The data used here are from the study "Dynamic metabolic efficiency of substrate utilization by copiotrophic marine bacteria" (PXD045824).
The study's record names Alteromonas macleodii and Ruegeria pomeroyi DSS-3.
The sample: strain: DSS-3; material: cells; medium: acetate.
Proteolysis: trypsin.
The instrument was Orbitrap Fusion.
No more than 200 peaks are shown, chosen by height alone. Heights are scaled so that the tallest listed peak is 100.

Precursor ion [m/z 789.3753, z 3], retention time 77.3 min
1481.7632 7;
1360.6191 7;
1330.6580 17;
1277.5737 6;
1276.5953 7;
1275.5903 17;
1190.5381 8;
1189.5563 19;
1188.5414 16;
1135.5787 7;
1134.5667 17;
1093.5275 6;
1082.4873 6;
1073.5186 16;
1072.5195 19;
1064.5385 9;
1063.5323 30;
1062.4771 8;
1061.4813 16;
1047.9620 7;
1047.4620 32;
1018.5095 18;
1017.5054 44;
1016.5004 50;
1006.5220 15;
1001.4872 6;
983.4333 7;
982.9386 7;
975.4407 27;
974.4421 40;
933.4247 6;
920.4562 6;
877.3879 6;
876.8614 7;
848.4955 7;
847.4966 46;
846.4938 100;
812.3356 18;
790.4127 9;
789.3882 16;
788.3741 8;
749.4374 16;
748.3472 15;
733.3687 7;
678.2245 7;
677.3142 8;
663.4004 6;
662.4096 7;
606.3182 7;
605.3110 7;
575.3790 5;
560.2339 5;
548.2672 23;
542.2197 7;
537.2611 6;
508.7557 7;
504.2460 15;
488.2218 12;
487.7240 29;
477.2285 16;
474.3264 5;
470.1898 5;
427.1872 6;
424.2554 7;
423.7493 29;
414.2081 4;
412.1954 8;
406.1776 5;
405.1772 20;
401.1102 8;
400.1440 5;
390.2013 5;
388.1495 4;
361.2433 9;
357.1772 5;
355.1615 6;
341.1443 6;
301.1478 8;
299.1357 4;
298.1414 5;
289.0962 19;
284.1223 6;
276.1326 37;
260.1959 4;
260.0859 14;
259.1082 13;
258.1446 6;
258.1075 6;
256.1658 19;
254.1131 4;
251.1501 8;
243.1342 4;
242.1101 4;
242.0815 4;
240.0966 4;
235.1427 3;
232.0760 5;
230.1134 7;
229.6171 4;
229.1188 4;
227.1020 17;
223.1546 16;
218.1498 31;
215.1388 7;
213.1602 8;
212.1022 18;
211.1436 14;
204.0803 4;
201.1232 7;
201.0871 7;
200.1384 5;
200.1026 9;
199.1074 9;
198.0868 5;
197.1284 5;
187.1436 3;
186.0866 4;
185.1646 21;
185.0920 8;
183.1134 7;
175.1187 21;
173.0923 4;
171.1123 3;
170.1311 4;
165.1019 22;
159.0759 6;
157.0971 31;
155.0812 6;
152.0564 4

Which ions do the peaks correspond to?
260.20 y2, 361.24 y3, 474.33 y4, 575.38 y5, 662.41 y6, 749.44 y7, 846.49 y8, 423.75 y8++, 1006.52 y9, 1063.53 y10, 1134.57 y11, 974.44 y18++, 157.10 b2, 256.17 b3, 1001.49 b9, 1072.52 b10, 1360.62 b13, 1277.57 y12-NH3, 1047.46 y19-NH3++, 289.10 internal GAC[Carbamidomethyl], 847.50 y8 M+1, 848.50 y8 M+2, 1047.96 y19-NH3++ M+1, 1064.54 y10 M+1, 1073.52 b10 M+1, 1135.58 y11 M+1

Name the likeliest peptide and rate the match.
GVVYLHM[Oxidation]QGAC[Carbamidomethyl]AGC[Carbamidomethyl]PSSTLTLK
Confidence: 90%

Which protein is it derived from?
NifU domain protein (SPO0382, Q5LXH0, Ruegeria pomeroyi), residues 144 to 165.

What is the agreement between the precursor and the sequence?
Referenced to the computed m/z of 789.3816, the error is -7.9 ppm.

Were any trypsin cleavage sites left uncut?
None.

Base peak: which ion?
m/z 846.4938 is y8: the last 8 residues (PSSTLTLK), charge 1+.